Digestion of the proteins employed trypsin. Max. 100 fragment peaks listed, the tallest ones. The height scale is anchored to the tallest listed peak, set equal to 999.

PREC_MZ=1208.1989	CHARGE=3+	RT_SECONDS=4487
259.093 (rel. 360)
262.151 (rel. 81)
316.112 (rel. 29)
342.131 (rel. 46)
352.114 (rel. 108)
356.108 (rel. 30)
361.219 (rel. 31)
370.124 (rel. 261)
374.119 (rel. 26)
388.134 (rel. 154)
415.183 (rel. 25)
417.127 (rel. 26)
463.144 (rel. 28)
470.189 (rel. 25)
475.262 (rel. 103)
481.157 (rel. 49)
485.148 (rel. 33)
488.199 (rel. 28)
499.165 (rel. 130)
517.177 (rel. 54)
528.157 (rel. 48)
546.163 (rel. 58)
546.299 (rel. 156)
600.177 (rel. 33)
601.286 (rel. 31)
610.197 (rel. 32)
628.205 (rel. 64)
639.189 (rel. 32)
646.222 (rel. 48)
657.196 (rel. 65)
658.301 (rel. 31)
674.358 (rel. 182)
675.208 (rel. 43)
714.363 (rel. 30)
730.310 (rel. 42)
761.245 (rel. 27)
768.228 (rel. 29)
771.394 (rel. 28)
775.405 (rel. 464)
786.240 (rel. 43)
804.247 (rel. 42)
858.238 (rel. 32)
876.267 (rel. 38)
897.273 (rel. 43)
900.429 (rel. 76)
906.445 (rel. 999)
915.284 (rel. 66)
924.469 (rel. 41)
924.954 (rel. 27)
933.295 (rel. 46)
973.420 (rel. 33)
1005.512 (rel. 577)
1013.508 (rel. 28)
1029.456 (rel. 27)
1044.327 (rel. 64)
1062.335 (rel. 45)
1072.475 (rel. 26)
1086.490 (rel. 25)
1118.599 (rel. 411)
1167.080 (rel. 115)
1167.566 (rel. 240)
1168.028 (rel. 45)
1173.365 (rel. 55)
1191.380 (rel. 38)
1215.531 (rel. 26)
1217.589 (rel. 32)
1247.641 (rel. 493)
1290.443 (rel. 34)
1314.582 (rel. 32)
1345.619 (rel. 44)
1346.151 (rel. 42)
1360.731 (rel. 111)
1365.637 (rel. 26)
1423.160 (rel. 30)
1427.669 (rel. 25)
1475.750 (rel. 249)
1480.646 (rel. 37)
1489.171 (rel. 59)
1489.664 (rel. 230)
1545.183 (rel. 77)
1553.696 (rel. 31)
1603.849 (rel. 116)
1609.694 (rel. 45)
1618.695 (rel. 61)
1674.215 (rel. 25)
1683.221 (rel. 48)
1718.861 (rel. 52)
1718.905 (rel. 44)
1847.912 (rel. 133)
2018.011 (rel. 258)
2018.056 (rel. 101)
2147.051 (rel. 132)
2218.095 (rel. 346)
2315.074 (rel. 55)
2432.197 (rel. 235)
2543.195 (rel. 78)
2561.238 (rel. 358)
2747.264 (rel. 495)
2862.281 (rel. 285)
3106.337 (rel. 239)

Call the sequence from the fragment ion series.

Precursor: m/z 1208.1989; charge: 3+; neutral mass: 3621.575 Da.

We read the y series from the C-terminus, starting from water plus a proton (19.018):
y2 262.151: +243.133 = a gap (could be D + K, or R + S, in either order)
y3 361.219: +99.068 = V
y4 475.262: +114.043 = N
y5 546.299: +71.037 = A
y6 674.358: +128.059 = Q
y7 775.405: +101.047 = T
y8 906.445: +131.040 = M
y9 1005.512: +99.067 = V
y10 1118.599: +113.087 = L/I
y11 1247.641: +129.042 = E
y12 1360.731: +113.090 = L/I
y13 1475.750: +115.019 = D
y14 1603.849: +128.099 = K
y15 1718.861: +115.012 = D
y16 1847.912: +129.051 = E
y18 2018.011: +170.099 = a gap (could be A + V, or G + L/I, in either order)
y19 2147.051: +129.040 = E
y20 2218.095: +71.044 = A
y22 2432.197: +214.102 = a gap (could be D + V, in either order)
y23 2561.238: +129.041 = E
Intact peptide (MH+) less the final y ion: 1061.34 = residues not identified by this step

We read the b series from the N-terminus, starting from a proton (1.007):
b2 259.093: +258.086 = possibly E + E
b3 388.134: +129.041 = E
b4 517.177: +129.043 = E
b5 646.222: +129.045 = E
b6 761.245: +115.023 = D
b7 876.267: +115.022 = D
b8 933.295: +57.028 = G
b9 1062.335: +129.040 = E
b10 1191.380: +129.045 = E
b11 1290.443: +99.063 = V

The complement of y 2218.095 lies 115.05 from b 1290.443: D

Together the steps give {258.086}EEEDDGEEVDAE{170.099}EDKDLELVMTQANV{243.133}, with each open stretch written as its mass. Leu and Ile weigh the same, so both are written L.

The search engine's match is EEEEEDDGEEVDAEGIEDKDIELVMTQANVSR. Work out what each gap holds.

Gap 258.086 -> EE (258.085)
Gap 170.099 -> GI (170.106)
Gap 243.133 -> SR (243.133)
Total: 3621.564 Da calculated, 3621.575 Da from the precursor.

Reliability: 0.99
Fragment ions:
906.445: y8
1005.512: y9
1247.641: y11
775.405: y7
1118.599: y10
259.093: b2
2561.238: y23
2218.095: y20
370.124: b3-H2O
2018.011: y18
1475.750: y13
2432.197: y22
674.358: y6
546.299: y5
388.134: b3
1847.912: y16
2147.051: y19
499.165: b4-H2O
1603.849: y14
1167.080: y21²⁺
1360.731: y12
475.262: y4
262.151: y2
1545.183: y28-NH3²⁺
915.284: b8-H2O
628.205: b5-H2O
1044.327: b9-H2O
1489.171: y27²⁺
1173.365: b10-H2O
517.177: b4
1718.861: y15
646.222: b5
933.295: b8
1609.694: y29-NH3²⁺
1062.335: b9
924.469: y16²⁺
876.267: b7
1191.380: b10
1290.443: b11
1553.696: y28²⁺
361.219: y3
1423.160: y26-NH3²⁺
356.108: int. EED-H2O
316.112: int. GEE
488.199: int. EDKD
761.245: b6
1365.637: y25-NH3²⁺
374.119: int. EED
417.127: int. EDDG
415.183: int. GEEV
1674.215: y30-NH3²⁺